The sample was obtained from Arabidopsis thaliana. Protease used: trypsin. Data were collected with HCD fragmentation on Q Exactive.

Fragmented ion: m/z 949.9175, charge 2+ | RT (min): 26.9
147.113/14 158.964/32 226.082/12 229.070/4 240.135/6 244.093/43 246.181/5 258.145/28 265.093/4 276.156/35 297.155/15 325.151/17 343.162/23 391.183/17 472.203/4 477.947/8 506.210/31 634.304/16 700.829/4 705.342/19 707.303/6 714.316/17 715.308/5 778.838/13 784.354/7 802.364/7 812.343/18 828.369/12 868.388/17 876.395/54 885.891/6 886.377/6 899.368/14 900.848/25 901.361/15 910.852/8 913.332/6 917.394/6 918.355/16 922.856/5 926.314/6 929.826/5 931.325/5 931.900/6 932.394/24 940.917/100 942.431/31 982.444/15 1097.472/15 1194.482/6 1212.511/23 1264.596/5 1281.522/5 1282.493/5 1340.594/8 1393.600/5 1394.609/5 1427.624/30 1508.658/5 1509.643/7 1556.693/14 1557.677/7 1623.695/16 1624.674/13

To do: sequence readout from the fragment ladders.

The precursor, m/z 949.9175 with charge state 2+, has neutral mass 1897.820 Da.

Beginning at water plus a proton (19.018), read the y ions from the C-terminus:
y1 147.113: +128.095 = K
y2 276.156: +129.043 = E
y3 391.183: +115.027 = D
y4 506.210: +115.027 = D
y5 634.304: +128.094 = K
y6 705.342: +71.038 = A
y8 982.444: +277.102 = perhaps N + Y (order unknown)
y9 1097.472: +115.028 = a mass that would fit D
y10 1212.511: +115.039 = D
y11 1340.594: +128.083 = K
y12 1427.624: +87.030 = S
Step from the final y ion to the whole peptide (MH+): 471.20 = an unread stretch

The b series is read from the N-terminus and starts from a proton (1.007):
b2 244.093: +243.086 = perhaps D + Q, or E + N, or G + W (order unknown)
b3 343.162: +99.069 = V
b4 472.203: +129.041 = E
b? 802.364: +330.161 = an unread stretch
b? 917.394: +115.030 = a mass that would fit D
b? 1194.482: +277.088 = perhaps N + Y (order unknown)
b? 1508.658: +314.176 = perhaps K + W (order unknown)
b? 1623.695: +115.037 = D
Last b ion to MH+ minus water: 257.12 = perhaps A + W, or E + K (order unknown)

Together the steps give {243.086}VESKD{115.030}{277.088}AKDDEK, with each open stretch written as its mass.

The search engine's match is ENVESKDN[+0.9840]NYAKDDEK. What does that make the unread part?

243.086: EN, 243.086 by calculation
115.030: N[+0.9840], 115.027 by calculation
277.088: NY, 277.106 by calculation
Calculated mass 1897.818 Da; observed 1897.820 Da.

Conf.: confident, 99%
Assignments: 940.92 = parent-H2O^2+ | 876.40 = y15-H2O^2+ | 244.09 = b2 | 276.16 = y2 | 506.21 = y4 | 1427.62 = y12 | 258.15 = y2-H2O | 1212.51 = y10 | 343.16 = b3 | 705.34 = y6 | 812.34 = b14^2+ | 325.15 = b3-H2O | 714.32 = y12^2+ | 391.18 = y3 | 634.30 = y5 | 1623.70 = b14 | 982.44 = y8 | 1097.47 = y9 | 899.37 = b8-H2O | 147.11 = y1 | 1556.69 = y13 | 778.84 = y13^2+ | 226.08 = b2-H2O | 828.37 = y14^2+ | 1340.59 = y11 | 784.35 = b7-H2O | 802.36 = b7 | 917.39 = b8 | 1194.48 = b10 | 1508.66 = b13 | 472.20 = b4